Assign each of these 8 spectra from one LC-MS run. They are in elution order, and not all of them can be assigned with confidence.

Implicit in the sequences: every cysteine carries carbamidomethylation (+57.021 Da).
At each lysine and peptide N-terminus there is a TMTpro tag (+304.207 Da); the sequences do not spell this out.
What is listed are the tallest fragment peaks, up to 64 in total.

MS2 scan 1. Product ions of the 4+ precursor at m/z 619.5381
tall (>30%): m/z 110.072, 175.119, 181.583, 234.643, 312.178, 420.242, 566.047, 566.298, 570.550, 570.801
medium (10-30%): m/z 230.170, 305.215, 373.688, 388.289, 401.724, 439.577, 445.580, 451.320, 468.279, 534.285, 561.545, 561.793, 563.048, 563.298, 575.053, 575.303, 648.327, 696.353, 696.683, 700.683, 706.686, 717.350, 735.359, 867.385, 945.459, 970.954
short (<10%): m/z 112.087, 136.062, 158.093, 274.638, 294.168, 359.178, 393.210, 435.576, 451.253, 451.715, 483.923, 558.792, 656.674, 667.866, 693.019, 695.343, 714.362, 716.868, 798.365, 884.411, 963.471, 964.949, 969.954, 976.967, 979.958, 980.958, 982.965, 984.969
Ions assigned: [(175.12, "y1"), (234.64, "y3++"), (110.07, "H immonium"), (312.18, "y2"), (420.24, "b1"), (717.35, "b4-H3PO4"), (945.46, "b6-H3PO4"), (534.29, "b2"), (648.33, "b3"), (305.22, "tag ion"), (468.28, "y3"), (373.69, "y5++"), (451.25, "y3-NH3"), (294.17, "y2-H2O"), (112.09, "R-NH3 immonium"), (667.87, "y8-H3PO4++"), (451.72, "y7-H3PO4++"), (158.09, "y1-NH3")]
First choice: DNNS[+79.9663]IDKSS[+79.9663]YDRHR (confidence 50%); DNNS[+79.9663]IDKS[+79.9663]SYDRHR (confidence 45%)
Too few site-determining ions to place the modification firmly.

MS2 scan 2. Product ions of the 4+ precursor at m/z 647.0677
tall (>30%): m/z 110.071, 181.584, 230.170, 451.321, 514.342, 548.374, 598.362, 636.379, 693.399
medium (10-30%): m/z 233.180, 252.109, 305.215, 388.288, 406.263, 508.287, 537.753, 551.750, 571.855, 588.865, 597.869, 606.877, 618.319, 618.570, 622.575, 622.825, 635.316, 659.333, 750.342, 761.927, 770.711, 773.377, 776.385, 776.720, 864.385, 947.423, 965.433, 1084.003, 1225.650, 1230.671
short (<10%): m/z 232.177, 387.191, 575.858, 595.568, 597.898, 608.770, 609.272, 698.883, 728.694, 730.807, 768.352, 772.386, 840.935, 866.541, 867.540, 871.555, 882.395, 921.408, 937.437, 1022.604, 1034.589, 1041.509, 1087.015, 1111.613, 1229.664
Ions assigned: [(110.07, "H immonium"), (693.40, "y7++"), (514.34, "y4++"), (451.32, "y1"), (636.38, "y6++"), (305.22, "tag ion"), (965.43, "b6-H3PO4"), (406.26, "b1"), (864.39, "b5-H2O"), (622.83, "precursor-H3PO4++++ M+1"), (571.86, "y5++"), (750.34, "b4-H2O"), (508.29, "y8+++"), (761.93, "y8++"), (252.11, "int HN"), (622.58, "precursor-H3PO4++++"), (635.32, "b3-H2O"), (551.75, "b7-H3PO4++"), (730.81, "b10-H3PO4++"), (768.35, "b4"), (882.40, "b5"), (609.27, "b8-H3PO4++ M+1"), (608.77, "b8-H3PO4++"), (1041.51, "y13-H3PO4++")]
First choice: TCSDNT[+79.9663]HNEDGSKK (confidence 60%); TCS[+79.9663]DNTHNEDGSKK (confidence 40%)
Too few site-determining ions to place the modification firmly.

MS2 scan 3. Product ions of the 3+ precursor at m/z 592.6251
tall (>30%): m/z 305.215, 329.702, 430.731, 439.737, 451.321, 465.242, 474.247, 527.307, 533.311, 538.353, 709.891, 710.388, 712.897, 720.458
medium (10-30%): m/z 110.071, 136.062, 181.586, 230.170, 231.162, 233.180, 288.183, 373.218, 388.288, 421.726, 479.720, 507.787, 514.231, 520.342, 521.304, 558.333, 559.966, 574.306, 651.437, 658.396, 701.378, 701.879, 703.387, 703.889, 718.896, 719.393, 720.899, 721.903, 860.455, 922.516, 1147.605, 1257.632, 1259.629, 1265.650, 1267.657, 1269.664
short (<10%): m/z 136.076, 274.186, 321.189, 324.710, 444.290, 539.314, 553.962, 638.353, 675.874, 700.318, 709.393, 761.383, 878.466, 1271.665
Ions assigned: [(329.70, "b3-H3PO4++"), (538.35, "y2"), (451.32, "y1"), (430.73, "b5-H3PO4++"), (720.46, "y4-H3PO4"), (305.22, "tag ion"), (479.72, "b5++"), (651.44, "y3"), (559.97, "precursor-H3PO4+++"), (514.23, "b6-H3PO4++"), (558.33, "b2-NH3"), (373.22, "b4-H3PO4++"), (922.52, "y6-H3PO4"), (860.46, "b5-H3PO4"), (231.16, "b1++"), (658.40, "b3-H3PO4"), (520.34, "y2-H2O"), (288.18, "b2++")]
First choice: RNT[+79.9663]SDS[+79.9663]LSK (confidence 98%)

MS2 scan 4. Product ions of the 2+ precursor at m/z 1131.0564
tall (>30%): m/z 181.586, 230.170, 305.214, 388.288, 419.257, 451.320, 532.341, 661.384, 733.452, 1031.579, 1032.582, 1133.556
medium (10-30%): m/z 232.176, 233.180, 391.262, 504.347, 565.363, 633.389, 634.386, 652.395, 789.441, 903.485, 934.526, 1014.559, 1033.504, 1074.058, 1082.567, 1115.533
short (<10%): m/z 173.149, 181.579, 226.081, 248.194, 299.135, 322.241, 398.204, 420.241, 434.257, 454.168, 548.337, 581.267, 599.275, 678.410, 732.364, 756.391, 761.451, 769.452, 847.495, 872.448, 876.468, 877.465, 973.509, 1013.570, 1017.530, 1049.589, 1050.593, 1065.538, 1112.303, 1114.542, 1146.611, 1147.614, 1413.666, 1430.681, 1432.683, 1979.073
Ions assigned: [(419.26, "b1"), (305.21, "tag ion"), (1031.58, "y7-H3PO4"), (661.38, "b3"), (451.32, "y1"), (532.34, "b2"), (733.45, "y4-H3PO4"), (634.39, "y3-H3PO4"), (565.36, "y2"), (789.44, "b4"), (504.35, "a2"), (391.26, "a1"), (1115.53, "b7-NH3"), (903.49, "b5"), (633.39, "a3"), (934.53, "y6-H3PO4"), (1017.53, "b6"), (847.50, "y5-H3PO4"), (1147.61, "y8-H3PO4 M+1"), (1146.61, "y8-H3PO4"), (1114.54, "b7-H2O"), (299.14, "int PSN"), (732.36, "y3"), (761.45, "a4"), (1413.67, "b10-NH3"), (398.20, "int PSNV"), (548.34, "y2-NH3"), (1430.68, "b10")]
First choice: NLEQNNDPSNVS[+79.9663]NK (confidence 99%)

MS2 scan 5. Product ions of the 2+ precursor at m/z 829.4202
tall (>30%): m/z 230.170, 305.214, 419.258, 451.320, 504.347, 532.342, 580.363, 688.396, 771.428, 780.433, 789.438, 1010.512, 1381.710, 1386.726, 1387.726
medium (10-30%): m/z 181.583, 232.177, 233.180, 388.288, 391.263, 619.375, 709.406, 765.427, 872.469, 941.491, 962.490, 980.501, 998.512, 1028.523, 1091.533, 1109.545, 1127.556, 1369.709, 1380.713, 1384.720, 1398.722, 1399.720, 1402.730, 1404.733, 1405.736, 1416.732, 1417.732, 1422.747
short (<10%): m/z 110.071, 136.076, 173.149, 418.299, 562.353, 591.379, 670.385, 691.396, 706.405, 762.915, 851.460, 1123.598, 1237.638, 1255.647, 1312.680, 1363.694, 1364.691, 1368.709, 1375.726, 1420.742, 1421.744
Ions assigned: [(419.26, "b1"), (532.34, "b2"), (780.43, "precursor-H3PO4++"), (451.32, "y1"), (305.21, "tag ion"), (504.35, "a2"), (688.40, "b4-H3PO4"), (580.36, "y2"), (619.38, "b3"), (941.49, "y5-H3PO4"), (872.47, "y4"), (1028.52, "y6-H3PO4"), (709.41, "y3"), (391.26, "a1"), (1109.55, "b7-H3PO4"), (980.50, "b6-H3PO4"), (851.46, "b5-H3PO4"), (691.40, "y3-H2O"), (136.08, "Y immonium"), (562.35, "y2-H2O"), (591.38, "a3")]
First choice: NLSS[+79.9663]YEEK (confidence 99%)

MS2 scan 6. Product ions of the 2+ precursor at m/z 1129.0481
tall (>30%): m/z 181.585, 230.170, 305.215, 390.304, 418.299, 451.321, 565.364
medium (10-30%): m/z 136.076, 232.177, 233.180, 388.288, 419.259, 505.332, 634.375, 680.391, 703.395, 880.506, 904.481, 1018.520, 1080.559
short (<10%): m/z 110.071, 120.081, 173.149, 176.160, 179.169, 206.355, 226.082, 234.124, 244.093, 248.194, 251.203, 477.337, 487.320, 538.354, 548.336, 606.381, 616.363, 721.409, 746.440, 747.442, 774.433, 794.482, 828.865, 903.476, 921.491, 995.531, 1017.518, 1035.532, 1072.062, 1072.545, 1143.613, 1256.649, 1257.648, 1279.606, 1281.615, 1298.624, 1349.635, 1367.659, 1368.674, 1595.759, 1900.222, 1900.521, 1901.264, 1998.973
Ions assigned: [(305.22, "tag ion"), (418.30, "b1"), (565.36, "y2"), (451.32, "y1"), (390.30, "a1"), (703.40, "b4-H3PO4"), (880.51, "y5"), (505.33, "b2"), (680.39, "y3"), (634.38, "b3"), (904.48, "b6-H3PO4 M+1"), (774.43, "b5-H3PO4"), (1279.61, "b9-H3PO4"), (903.48, "b6-H3PO4"), (548.34, "y2-NH3"), (1257.65, "y8 M+1"), (995.53, "y6"), (1017.52, "b7-H3PO4"), (487.32, "b2-H2O"), (477.34, "a2"), (606.38, "a3"), (1256.65, "y8"), (120.08, "F immonium"), (1368.67, "y9-NH3"), (226.08, "int EN-H2O"), (616.36, "b3-H2O"), (244.09, "int EN")]
First choice: LSES[+79.9663]AENFDSLDNK (confidence 99%)

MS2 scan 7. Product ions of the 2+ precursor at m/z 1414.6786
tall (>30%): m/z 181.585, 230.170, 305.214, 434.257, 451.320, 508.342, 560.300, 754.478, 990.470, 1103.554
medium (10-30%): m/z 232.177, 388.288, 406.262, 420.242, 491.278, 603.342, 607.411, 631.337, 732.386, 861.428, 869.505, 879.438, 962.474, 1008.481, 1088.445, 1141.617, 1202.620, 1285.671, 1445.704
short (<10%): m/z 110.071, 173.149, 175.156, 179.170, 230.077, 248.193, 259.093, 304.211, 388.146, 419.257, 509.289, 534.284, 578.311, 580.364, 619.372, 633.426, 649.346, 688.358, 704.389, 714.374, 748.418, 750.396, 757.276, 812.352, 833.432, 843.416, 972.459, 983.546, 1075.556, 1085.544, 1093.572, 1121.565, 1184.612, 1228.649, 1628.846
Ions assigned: [(508.34, "y2"), (990.47, "b7-H3PO4"), (451.32, "y1"), (434.26, "b1"), (305.21, "tag ion"), (560.30, "b3-H2O"), (1103.55, "b8-H3PO4"), (754.48, "y4"), (607.41, "y3"), (861.43, "b6-H3PO4"), (631.34, "b4-H2O"), (1285.67, "y10"), (869.51, "y5"), (732.39, "b5-H3PO4"), (491.28, "b2"), (1202.62, "b9-H3PO4"), (1088.45, "b7"), (1141.62, "y8"), (406.26, "a1"), (1445.70, "b11-H3PO4"), (578.31, "b3"), (983.55, "y6"), (812.35, "b5-H2O"), (649.35, "b4"), (230.08, "int ND"), (1228.65, "y9"), (388.15, "int QDGS"), (259.09, "int EE")]
First choice: EGSAT[+79.9663]EEIVQDGSGTNDFVGK (confidence 85%); EGS[+79.9663]ATEEIVQDGSGTNDFVGK (confidence 10%)
Too few site-determining ions to place the modification firmly.

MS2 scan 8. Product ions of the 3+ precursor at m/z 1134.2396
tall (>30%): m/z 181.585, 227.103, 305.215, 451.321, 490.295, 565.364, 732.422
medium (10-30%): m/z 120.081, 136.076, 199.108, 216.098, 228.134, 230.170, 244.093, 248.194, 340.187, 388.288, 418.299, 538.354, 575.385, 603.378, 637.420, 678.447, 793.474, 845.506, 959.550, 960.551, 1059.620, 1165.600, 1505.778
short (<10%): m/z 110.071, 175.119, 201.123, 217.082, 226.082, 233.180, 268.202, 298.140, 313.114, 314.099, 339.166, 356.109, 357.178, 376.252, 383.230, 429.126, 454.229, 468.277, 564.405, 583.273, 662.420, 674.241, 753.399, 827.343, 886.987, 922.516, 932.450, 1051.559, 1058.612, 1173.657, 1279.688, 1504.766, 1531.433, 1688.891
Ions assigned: [(451.32, "y1"), (732.42, "b4"), (565.36, "y2"), (305.22, "tag ion"), (490.30, "b2"), (960.55, "b6 M+1"), (959.55, "b6"), (845.51, "b5"), (603.38, "b3"), (678.45, "y3"), (793.47, "y4"), (575.39, "a3"), (340.19, "int IPE"), (1165.60, "y7"), (1058.61, "b7"), (922.52, "y5"), (376.25, "b1"), (357.18, "int NIE"), (339.17, "int NIE-H2O"), (583.27, "int PEINE"), (454.23, "int PEIN"), (1051.56, "y6")]
First choice: ANIELNVNTDDIS[+79.9663]IPEINEEDINK (confidence 50%); ANIELNVNT[+79.9663]DDISIPEINEEDINK (confidence 45%)
Too few site-determining ions to place the modification firmly.

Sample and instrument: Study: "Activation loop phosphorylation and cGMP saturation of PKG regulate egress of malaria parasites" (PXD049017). The origin of the sample is Plasmodium falciparum 3D7. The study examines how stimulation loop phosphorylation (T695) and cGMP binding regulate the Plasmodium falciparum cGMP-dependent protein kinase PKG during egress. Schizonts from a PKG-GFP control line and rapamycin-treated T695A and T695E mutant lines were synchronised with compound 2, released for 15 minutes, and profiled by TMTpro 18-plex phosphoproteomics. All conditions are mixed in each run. Experimental condition: strain: 3D7; material: schizonts; treatment: compound 2 for 2 h then washout for 15 min; extract: phosphopeptides (SMOAC TiO2 and Fe-NTA), high pH reversed-phase fraction; tmt mix: PKG-GFP control, pkg T695A and pkg T695E lines (rapamycin treated), 3 biological x 2 technical replicates; fraction: 4. Enzyme used for proteolysis: trypsin. MS2 spectra: HCD, acquired on Orbitrap Eclipse.